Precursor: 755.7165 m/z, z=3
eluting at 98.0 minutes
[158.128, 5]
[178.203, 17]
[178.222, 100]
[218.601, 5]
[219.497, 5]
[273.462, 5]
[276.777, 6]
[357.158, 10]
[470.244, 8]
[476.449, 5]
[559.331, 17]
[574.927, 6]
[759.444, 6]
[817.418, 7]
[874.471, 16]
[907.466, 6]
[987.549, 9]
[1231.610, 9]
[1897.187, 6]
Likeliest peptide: QAAPC[Carbamidomethyl]VLFFDELDSIAK[GG]AR
Probability correct: 0.90
PTMs: carbamidomethylation on C5 and a diglycine remnant of ubiquitin on K17 | Explained intensity: 30% | Cleavages seen: 5 of 18 | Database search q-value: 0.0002 | Protein match: Transitional endoplasmic reticulum ATPase (VCP, P55072) | Position in protein: 568-586 | Taxon: Homo sapiens | Order not fixed by the main ion series: Q1-F9, D10-E11, S14-I15, A16-R19
Ion assignments: {"559.331": "y4", "874.471": "y7", "357.158": "internal-PC[Carbamidomethyl]V", "1231.610": "y10", "987.549": "y8", "470.244": "internal-PC[Carbamidomethyl]VL", "759.444": "y6"}

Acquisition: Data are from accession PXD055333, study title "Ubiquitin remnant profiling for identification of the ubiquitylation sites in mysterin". Sampled organism(s): Homo sapiens. Experimental condition: strain: HEK293T; material: cells; genotype: mysterin wild type overexpression; extract: K-ε-GG ubiquitin remnant peptide enrichment. Protein digestion was performed with trypsin. The instrument was Orbitrap Fusion Lumos, and the fragmentation method was HCD.